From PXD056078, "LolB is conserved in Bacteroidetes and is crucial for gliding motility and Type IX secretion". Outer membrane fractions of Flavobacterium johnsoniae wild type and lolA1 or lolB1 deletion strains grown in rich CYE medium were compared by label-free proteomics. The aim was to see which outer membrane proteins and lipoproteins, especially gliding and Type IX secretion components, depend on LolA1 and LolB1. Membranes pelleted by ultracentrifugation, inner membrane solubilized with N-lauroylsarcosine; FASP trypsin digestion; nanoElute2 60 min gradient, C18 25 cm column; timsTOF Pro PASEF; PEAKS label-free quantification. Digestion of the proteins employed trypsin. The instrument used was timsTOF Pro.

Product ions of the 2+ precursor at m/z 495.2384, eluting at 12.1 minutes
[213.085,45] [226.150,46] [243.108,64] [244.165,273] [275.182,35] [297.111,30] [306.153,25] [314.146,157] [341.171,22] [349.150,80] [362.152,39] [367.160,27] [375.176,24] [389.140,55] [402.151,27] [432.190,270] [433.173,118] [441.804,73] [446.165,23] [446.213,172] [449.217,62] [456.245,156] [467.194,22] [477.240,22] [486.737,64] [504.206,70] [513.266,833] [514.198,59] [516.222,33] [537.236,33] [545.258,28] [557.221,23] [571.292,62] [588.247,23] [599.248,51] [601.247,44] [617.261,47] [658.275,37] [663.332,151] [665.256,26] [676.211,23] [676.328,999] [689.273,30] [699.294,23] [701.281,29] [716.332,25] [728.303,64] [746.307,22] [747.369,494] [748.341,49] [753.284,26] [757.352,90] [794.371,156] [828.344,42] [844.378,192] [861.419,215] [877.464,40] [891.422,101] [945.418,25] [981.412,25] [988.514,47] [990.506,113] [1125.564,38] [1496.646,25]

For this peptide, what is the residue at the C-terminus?
Lysine, symbol K.

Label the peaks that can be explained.
244.165 [y2 +PK], 456.245 [y4 +PD], 513.266 [y5 +G], 676.328 [y6 +Y], 747.369 [y7 +A], 861.419 [y8 +N], 243.108 [b3 +GAN], 314.146 [b4 +A], 746.307 [b8], 844.378 [y8-NH3], 516.222 [b6-H2O], 728.303 [b8-H2O], 213.085 [internal PD], 349.150 [internal NAY], 367.160 [internal GPDP], 433.173 [internal YGPD]

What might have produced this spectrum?
GANAYGPDPK, 0.99
Likely co-fragmented peptide: VPMTTADQK, charge 2, m/z 495.75; its peaks: 663.332 [y6], 716.332 [b7], 794.371 [y7], 891.422 [y8]